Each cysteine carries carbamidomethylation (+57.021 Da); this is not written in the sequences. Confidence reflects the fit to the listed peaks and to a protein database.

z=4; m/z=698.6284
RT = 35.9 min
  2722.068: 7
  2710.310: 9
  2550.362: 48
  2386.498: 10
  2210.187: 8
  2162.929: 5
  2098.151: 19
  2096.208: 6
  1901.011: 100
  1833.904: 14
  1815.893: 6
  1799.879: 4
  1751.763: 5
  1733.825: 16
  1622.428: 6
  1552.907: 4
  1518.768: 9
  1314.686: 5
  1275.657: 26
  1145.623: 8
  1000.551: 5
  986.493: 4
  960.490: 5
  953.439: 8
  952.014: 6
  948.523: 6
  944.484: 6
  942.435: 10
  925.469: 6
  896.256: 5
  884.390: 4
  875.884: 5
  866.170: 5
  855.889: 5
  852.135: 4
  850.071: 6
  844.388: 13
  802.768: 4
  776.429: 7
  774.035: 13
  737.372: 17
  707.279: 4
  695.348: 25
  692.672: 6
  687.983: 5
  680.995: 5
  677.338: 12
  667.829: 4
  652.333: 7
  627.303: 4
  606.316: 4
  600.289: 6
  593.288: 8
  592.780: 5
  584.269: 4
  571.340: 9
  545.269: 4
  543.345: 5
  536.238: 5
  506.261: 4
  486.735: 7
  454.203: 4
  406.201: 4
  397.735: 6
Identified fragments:
m/z 454.203: internal-PGGQN
m/z 677.338: b7-H2O+
m/z 695.348: b7+
m/z 776.429: y13++
m/z 948.523: y8+
m/z 960.490: b10-H2O+
m/z 1000.551: y17++
m/z 1275.657: y23++
m/z 1314.686: b24-NH3++
m/z 1901.011: y16+
m/z 2550.362: y23+
Leading candidate: QLPGGQNPVSYVYLEVVSKHFSKSK [0.90]
Modifications: none; Precursor mass error: +5.0 ppm

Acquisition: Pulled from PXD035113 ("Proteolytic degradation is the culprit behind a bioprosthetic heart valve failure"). This one is from Homo sapiens. Proteins were cut into peptides with trypsin. Which instrument? maXis.